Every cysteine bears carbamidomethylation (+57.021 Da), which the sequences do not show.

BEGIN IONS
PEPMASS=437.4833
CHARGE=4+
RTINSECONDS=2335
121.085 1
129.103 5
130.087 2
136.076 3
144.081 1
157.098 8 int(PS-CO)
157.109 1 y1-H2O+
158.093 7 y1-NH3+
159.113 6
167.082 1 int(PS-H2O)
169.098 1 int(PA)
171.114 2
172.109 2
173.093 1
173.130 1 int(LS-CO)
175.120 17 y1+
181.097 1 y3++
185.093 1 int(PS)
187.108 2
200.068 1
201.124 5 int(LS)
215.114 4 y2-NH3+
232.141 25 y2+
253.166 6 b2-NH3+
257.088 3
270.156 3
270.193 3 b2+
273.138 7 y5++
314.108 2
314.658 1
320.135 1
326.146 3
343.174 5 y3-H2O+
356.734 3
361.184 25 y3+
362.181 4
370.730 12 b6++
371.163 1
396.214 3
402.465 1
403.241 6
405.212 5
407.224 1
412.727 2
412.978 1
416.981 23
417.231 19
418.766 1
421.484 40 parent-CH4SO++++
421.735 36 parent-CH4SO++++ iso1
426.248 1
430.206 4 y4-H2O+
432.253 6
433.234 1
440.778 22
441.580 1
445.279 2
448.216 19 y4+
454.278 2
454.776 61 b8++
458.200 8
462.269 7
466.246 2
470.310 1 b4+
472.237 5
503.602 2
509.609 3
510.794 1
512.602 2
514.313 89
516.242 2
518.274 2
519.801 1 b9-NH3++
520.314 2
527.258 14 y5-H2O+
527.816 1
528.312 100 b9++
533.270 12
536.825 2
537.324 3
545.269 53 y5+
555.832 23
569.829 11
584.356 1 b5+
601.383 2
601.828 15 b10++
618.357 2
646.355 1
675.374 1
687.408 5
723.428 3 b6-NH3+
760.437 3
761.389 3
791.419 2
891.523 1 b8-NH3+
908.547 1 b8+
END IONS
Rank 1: LRLSNRPAFM[Oxidation]PSEGR (very high, 99%)
Calculated monoisotopic mass: 1745.8995 Da | Mass error: +2.6 ppm | Matched intensity: 58% | Bonds covered: 11 of 14 | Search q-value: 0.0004

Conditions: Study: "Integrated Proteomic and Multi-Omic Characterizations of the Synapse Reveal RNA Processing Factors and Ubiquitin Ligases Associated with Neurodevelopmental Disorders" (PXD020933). The study's record names Homo sapiens and Mus musculus. Sample conditions: material: cortex; genotype: wild type; treatment: immunoprecipitation with anti-CUL3; time: adult; extract: immunoprecipitate. Digestion protease: trypsin. Fragmentation was carried out by HCD, with Q Exactive as the instrument.